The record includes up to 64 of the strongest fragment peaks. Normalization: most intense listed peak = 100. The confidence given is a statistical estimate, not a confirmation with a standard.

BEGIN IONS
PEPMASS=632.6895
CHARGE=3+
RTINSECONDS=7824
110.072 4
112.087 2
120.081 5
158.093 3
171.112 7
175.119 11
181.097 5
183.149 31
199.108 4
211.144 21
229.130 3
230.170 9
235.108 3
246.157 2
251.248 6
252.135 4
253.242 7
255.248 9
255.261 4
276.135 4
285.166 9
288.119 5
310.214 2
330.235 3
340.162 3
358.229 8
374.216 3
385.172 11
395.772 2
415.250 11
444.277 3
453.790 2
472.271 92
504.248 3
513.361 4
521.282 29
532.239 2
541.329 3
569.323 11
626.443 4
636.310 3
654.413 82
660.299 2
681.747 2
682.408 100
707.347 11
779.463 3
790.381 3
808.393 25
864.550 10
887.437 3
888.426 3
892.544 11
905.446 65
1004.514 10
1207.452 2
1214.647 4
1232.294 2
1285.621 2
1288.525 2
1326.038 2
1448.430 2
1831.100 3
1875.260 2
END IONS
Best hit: [TMT6plex]-QGGPIPIVPTADFQAR
Confidence: near certain, 99%
Mods: a TMT 6/10/11-plex tag on the N-terminus; Molecular formula: C83[13C]4H139N22[15N]O24; Monoisotopic mass: 1895.0468 Da; Precursor error: -0.1 ppm; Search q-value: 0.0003; Protein's organism: Cyprinodon variegatus; Order taken from the database: none
Annotated peaks: R-NH3 immonium 112.087, F immonium 120.081, y1-NH3 158.093, int PT-CO 171.112, y1 175.119, int PT-H2O 181.097, int PI-CO 183.149, int PT 199.108, int PI 211.144, y2-NH3 229.130, whole tag 230.170, y2 246.157, int FQ 276.135, int TAD 288.119, int PIV 310.214, a1 330.235, b1 358.229, y3 374.216, int PTAD 385.172, b2 415.250, a3 444.277, b3 472.271, y4 521.282, int PTADF 532.239, a4 541.329, b4 569.323, y5 636.310, a5 654.413, int PTADFQ 660.299, b5 682.408, y6 707.347, b6 779.463, y7-H2O 790.381, y7 808.393, a7 864.550, y8-H2O 887.437, y8-NH3 888.426, b7 892.544, y8 905.446, y9 1004.514, y11 1214.647

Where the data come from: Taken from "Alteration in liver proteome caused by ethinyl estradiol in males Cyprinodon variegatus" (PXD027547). The sample derives from Cyprinodon variegatus. The sample: run type: fraction series; material: liver; sex: male; TMT mix: 5 ethinyl estradiol 100 ng/L pools and 5 solvent control (DMSO) pools; time: 7 days exposure. The enzyme used for digestion was trypsin. Spectra from LTQ Orbitrap Elite.